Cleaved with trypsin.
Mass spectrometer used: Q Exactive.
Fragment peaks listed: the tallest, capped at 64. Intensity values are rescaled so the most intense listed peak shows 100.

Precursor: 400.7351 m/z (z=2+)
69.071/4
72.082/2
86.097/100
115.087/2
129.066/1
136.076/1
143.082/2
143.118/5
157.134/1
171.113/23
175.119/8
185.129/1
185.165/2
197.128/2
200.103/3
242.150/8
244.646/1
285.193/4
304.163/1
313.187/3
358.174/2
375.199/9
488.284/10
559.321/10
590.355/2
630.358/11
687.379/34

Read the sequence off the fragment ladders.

Given a precursor m/z of 400.7351 and a charge of 2+, the neutral mass equals 799.456 Da.

Series: y; read from: C-terminus; start: water plus a proton (19.018):
y1 175.119: +156.101 = R
y2 304.163: +129.044 = E
y3 375.199: +71.036 = A
y4 488.284: +113.085 = L/I
y5 559.321: +71.037 = A
y6 630.358: +71.037 = A
y7 687.379: +57.021 = G
Delta (MH+ - last y): 113.08 = L/I

b-ion ladder, read starting at the N-terminus, from a single proton (1.007):
b2 171.113: +170.106 = a gap, perhaps A + V, or G + L/I
b3 242.150: +71.037 = A
b4 313.187: +71.037 = A

So the match is IGAAIAER, and its mass works out to 799.455 Da. Telling L from I takes more than these masses.

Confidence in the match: 0.99
Peak labels: 175.119 = y1 +R; 304.163 = y2 +E; 375.199 = y3 +A; 488.284 = y4 +I; 244.646 = y4²⁺; 559.321 = y5 +A; 630.358 = y6 +A; 687.379 = y7 +G; 171.113 = b2 +IG; 242.150 = b3 +A; 313.187 = b4 +A; 358.174 = y3-NH3; 143.118 = a2; 285.193 = a4; 115.087 = int AA-CO; 129.066 = int GA; 143.082 = int AA; 157.134 = int AI-CO; 185.129 = int AI; 200.103 = int GAA; 86.097 = imm. L/I